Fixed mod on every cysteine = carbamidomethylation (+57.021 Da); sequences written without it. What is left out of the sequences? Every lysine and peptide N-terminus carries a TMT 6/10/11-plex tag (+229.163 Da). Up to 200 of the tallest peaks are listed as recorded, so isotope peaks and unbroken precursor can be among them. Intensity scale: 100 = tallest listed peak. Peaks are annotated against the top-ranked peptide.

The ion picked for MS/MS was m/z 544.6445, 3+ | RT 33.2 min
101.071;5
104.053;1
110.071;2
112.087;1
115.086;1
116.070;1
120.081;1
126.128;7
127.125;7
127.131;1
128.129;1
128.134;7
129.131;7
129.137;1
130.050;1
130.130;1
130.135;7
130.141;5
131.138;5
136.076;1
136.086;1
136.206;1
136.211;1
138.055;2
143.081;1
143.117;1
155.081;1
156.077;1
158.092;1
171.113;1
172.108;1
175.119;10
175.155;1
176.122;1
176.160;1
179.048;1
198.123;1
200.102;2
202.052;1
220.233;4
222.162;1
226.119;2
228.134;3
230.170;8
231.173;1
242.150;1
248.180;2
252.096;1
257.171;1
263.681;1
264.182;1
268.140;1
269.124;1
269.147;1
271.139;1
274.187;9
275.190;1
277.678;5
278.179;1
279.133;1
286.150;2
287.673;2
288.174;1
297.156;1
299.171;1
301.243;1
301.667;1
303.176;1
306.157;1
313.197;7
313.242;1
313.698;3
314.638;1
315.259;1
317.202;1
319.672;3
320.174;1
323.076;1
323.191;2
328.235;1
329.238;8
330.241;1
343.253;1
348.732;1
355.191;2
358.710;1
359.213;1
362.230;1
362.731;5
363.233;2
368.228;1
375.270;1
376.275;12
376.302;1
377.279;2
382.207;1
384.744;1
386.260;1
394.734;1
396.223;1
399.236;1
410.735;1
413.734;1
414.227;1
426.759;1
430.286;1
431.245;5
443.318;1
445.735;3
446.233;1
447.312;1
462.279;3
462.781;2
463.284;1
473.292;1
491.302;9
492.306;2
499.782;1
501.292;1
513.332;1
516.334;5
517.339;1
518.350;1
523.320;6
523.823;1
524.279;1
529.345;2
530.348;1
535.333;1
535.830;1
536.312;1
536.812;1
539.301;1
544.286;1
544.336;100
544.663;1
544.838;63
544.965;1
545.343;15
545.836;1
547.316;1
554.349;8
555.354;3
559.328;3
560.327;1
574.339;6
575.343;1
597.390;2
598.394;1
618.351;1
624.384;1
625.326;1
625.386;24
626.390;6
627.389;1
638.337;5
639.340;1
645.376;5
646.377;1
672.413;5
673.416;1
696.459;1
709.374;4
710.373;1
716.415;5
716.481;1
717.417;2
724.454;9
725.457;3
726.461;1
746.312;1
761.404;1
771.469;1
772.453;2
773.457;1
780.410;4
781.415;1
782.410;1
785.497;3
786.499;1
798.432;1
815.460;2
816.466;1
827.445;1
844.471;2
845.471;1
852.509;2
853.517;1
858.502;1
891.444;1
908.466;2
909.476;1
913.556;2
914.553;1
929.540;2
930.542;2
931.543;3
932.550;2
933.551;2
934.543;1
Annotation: y1 at 376.275, y2 at 491.302, y3 at 638.337, y3 2+ at 319.672, y4 at 709.374, y4 2+ at 355.191, y5 at 780.410, y6 at 908.466, b1 at 329.238, b3 at 554.349, b4 at 625.386, b5 at 724.454, b6 at 852.509, y2-H2O at 473.292, y3-CH4SO at 574.339, y3-CH4SO 2+ at 287.673, y4-CH4SO at 645.376, y4-CH4SO 2+ at 323.191, y5-CH4SO at 716.415, y6-CH4SO at 844.471, y6-NH3 at 891.444, y6-H2O 2+ at 445.735, a1 at 301.243, a4 at 597.390, a5 at 696.459, p 2+ at 816.466, internal QAA at 271.139, internal PQA at 297.156, internal QAV at 299.171, internal PQAV at 396.223, internal PQAVQ at 524.279, imm. Q at 101.071, imm. M at 104.053, tag ion at 230.170, reporter ion at 126.128, reporter ion at 127.125, reporter ion at 127.131, reporter ion at 128.129, reporter ion at 128.134, reporter ion at 129.131, reporter ion at 129.137, reporter ion at 130.130, reporter ion at 130.135, reporter ion at 130.141, reporter ion at 131.138, tag ion isotope at 231.173, y3-CH4SO 2+ isotope at 288.174, y3 2+ isotope at 320.174, b1 isotope at 330.241, y1 isotope at 377.279, y6-H2O 2+ isotope at 446.233, y2 isotope at 492.306, b3 isotope at 555.354, y3-CH4SO isotope at 575.343, a4 isotope at 598.394, b4 isotope at 626.390, b4 2nd isotope at 627.389, y3 isotope at 639.340, y4-CH4SO isotope at 646.377, y4 isotope at 710.373, y5-CH4SO isotope at 717.417, b5 isotope at 725.457, b5 2nd isotope at 726.461, y5 isotope at 781.415, y6-CH4SO isotope at 845.471, b6 isotope at 853.517, y6 isotope at 909.476
Possible sequences:
1) VPQAVQAAM[Oxidation]DK (99%)
Elemental formula: C65[13C]8H124N16[15N]2O21S; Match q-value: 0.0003; Source protein: Pyruvate:ferredoxin oxidoreductase (nifJ, A0ABX6NC80); Residues: 239-249; Measured neutral mass: 1630.912 Da; Stretches of unproven order: P2-Q3

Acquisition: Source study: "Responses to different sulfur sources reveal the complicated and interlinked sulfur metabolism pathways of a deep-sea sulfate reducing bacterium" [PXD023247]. Sample from Oceanidesulfovibrio marinus. Sample conditions: run type: fraction series; strain: CS1; material: cells. For digestion, trypsin was used. Instrument: Q Exactive Plus (fragmentation by HCD).